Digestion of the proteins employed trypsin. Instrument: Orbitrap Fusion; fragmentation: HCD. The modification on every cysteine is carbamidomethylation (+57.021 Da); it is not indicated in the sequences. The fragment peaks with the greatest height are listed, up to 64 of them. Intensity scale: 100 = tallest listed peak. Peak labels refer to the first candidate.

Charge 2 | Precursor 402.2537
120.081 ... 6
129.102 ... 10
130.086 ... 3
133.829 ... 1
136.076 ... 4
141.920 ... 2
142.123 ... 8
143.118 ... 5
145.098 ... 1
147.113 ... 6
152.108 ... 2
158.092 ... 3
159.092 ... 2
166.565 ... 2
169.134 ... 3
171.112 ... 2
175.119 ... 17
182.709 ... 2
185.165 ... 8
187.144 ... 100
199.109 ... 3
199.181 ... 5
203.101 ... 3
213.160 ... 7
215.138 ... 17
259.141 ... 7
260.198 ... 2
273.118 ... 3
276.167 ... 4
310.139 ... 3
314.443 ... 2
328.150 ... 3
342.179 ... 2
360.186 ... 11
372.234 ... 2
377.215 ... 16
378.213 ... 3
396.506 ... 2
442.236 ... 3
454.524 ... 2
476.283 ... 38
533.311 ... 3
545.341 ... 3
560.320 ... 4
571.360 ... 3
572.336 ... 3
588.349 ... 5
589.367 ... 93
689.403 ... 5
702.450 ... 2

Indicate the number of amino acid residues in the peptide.
It has 7 residues.

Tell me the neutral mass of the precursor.
Neutral mass: 802.493 Da; formula: (m/z − 1.00728) × 2.

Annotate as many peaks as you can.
[(175.119, "y1 +R"), (276.167, "y2 +T"), (377.215, "y3 +T"), (476.283, "y4 +V"), (589.367, "y5 +I"), (702.450, "y6 +I"), (215.138, "b2 +TI"), (158.092, "y1-NH3"), (259.141, "y2-NH3"), (360.186, "y3-NH3"), (571.360, "y5-H2O"), (572.336, "y5-NH3"), (187.144, "a2"), (185.165, "int IV-CO"), (203.101, "int TT"), (213.160, "int IV")]

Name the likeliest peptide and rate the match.
TIIVTTR, probability 99%

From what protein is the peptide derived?
UDP-N-acetylglucosamine--peptide N-acetylglucosaminyltransferase 110 kDa subunit (OGT, O15294), residues 826 to 832.

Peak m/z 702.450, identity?
What appears at m/z 702.450 is y6, namely the last 6 residues (IIVTTR), charge 1+.